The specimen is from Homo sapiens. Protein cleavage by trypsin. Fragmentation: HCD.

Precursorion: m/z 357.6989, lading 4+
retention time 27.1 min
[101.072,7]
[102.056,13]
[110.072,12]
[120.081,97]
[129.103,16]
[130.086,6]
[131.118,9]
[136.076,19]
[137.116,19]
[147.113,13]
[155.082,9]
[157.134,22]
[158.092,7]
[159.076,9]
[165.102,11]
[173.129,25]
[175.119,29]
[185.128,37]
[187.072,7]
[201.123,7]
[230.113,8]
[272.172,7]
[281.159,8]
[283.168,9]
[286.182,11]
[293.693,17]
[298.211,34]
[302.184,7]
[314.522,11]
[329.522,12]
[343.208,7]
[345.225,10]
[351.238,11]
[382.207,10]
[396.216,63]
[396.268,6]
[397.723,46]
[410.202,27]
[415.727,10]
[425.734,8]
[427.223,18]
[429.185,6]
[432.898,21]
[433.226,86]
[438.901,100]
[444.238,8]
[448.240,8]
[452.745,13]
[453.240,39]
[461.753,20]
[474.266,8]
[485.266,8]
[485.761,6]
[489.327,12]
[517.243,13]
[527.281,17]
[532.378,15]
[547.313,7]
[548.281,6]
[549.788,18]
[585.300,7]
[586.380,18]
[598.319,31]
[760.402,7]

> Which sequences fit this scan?
LQAERAREEGIR (firm, 99%)

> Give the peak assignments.
- y11+++, 438.90
- y10+++, 396.22
- y1, 175.12
- y9-NH3++, 549.79
- immonium E, 102.06
- y8+++, 329.52
- y7++, 415.73
- y3, 345.23
- y8-NH3++, 485.27
- y4, 474.27
- y1-NH3, 158.09
- y5-H2O, 585.30
- immonium Q, 101.07

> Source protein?
Collagen alpha-2(VI) chain (COL6A2, P12110), residues 175 to 186.

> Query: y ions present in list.
y1, y3, y4, y7, y8, y10 and y11.

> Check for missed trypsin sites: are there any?
Missed cleavages: 2; C-terminal to R5 and R7.